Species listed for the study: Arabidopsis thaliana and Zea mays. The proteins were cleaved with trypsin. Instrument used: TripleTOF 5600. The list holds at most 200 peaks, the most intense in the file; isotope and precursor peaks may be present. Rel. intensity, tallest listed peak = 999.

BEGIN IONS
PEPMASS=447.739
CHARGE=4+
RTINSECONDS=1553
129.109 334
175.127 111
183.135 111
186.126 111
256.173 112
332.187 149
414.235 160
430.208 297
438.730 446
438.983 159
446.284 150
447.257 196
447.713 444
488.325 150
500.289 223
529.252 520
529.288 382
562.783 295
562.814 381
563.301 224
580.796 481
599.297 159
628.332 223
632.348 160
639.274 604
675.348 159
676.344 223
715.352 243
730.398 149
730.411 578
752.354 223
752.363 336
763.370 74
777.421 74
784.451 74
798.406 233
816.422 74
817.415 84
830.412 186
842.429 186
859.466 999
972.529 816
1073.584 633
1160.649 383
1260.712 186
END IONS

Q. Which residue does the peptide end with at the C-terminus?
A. Arginine, written R.

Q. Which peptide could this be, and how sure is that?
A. GKEVDVSTLEAGGVRDR
Match confidence: 0.99
Alternatives: none close

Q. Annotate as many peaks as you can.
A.
b2	186.126
int. VR	256.173
b4	414.235
y8^2+	430.208
b5	529.252
y11^2+	580.796
b6	628.332
b7	715.352
y7	730.398
b8-H2O	798.406
b8	816.422
y8-NH3	842.429
y8	859.466
y9	972.529
y10	1073.584
y11	1160.649